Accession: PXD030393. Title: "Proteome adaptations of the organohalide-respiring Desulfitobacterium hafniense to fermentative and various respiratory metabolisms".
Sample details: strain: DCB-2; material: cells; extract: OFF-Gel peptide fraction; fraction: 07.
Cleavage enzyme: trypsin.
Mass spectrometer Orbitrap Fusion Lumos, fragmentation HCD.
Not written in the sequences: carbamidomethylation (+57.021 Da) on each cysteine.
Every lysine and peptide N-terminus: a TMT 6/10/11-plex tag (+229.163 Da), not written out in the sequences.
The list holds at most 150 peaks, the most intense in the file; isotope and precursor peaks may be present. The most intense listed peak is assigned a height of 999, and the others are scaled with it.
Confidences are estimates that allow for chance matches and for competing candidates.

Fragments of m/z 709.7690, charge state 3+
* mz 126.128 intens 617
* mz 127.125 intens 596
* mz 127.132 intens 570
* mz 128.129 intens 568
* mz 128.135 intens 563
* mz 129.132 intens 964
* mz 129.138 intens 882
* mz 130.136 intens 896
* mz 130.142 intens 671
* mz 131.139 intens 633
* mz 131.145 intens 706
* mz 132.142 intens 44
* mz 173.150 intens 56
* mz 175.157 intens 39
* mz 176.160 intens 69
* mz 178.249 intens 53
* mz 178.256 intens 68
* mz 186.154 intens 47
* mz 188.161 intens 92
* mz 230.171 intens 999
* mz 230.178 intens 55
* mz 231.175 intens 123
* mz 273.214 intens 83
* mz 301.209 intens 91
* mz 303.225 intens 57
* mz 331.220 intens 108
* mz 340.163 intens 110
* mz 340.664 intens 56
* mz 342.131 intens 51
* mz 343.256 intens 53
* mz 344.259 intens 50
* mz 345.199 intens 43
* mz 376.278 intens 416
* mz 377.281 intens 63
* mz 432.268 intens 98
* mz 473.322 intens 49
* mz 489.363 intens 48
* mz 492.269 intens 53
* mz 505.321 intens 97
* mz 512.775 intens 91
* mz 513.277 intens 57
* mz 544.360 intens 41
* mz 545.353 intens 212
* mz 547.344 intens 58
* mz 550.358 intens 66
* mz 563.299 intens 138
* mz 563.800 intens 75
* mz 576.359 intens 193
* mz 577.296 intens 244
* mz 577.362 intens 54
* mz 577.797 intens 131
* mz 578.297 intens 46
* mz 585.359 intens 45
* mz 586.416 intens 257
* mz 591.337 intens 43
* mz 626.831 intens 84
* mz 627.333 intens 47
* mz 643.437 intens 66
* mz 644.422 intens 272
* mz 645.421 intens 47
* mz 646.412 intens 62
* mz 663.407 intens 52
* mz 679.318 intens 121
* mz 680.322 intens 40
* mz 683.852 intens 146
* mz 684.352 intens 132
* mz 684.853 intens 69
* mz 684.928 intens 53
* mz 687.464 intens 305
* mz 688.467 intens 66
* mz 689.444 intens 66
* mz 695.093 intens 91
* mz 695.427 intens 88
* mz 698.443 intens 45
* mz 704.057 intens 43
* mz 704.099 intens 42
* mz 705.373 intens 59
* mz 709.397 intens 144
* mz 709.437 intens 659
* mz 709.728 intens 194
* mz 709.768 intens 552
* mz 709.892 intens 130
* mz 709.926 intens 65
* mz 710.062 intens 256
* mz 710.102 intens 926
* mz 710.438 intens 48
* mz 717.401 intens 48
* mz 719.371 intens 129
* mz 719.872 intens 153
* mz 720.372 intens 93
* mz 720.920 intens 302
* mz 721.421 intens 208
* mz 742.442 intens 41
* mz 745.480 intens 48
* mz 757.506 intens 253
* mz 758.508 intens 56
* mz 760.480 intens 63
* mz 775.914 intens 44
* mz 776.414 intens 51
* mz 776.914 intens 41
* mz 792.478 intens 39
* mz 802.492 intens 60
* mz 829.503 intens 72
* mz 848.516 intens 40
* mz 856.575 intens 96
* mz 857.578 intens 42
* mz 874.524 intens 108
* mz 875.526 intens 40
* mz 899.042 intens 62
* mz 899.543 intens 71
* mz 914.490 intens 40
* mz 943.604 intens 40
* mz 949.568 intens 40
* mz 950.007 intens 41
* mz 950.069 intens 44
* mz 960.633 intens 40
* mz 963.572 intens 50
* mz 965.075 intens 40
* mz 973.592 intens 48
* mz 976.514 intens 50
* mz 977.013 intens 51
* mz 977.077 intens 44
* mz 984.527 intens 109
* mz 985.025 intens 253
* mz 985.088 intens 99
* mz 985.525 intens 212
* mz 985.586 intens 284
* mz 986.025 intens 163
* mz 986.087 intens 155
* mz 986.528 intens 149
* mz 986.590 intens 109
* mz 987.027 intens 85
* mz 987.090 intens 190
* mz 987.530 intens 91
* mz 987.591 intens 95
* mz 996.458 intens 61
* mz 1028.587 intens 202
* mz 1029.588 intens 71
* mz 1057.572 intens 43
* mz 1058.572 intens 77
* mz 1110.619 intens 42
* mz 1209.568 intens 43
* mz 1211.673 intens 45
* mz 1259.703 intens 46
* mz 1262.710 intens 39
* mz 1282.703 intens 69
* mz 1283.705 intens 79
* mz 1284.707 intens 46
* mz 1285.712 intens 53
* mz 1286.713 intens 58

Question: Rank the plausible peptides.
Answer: TTLVLVSRPEDTPLK (confidence 0.99)

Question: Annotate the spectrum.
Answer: 376.28 = y1, 489.36 = y2, 586.42 = y3, 687.46 = y4, 802.49 = y5, 1028.59 = y7, 742.44 = y11²⁺, 848.52 = y13²⁺, 899.04 = y14²⁺, 331.22 = b1, 432.27 = b2, 545.35 = b3, 644.42 = b4, 757.51 = b5, 856.58 = b6, 943.60 = b7, 550.36 = b8²⁺, 663.41 = b10²⁺, 720.92 = b11²⁺, 303.23 = a1, 704.10 = p-NH3³⁺, 709.77 = p³⁺, 342.13 = int(PED), 230.17 = whole tag, 126.13 = reporter ion, 127.13 = reporter ion, 127.13 = reporter ion, 128.13 = reporter ion, 128.14 = reporter ion, 129.13 = reporter ion, 129.14 = reporter ion, 130.14 = reporter ion, 130.14 = reporter ion, 131.14 = reporter ion, 131.15 = reporter ion, 132.14 = reporter ion iso1, 231.18 = whole tag iso1, 377.28 = y1 iso1, 645.42 = b4 iso1, 688.47 = y4 iso1, 721.42 = b11²⁺ iso1, 758.51 = b5 iso1, 857.58 = b6 iso1, 899.54 = y14²⁺ iso1, 1029.59 = y7 iso1

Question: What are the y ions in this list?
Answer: y1, y2, y3, y4, y5, y7, y11, y13 and y14.

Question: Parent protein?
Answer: Arsenite-activated ATPase ArsA (Dhaf_1189, B8G132), residues 203 to 217.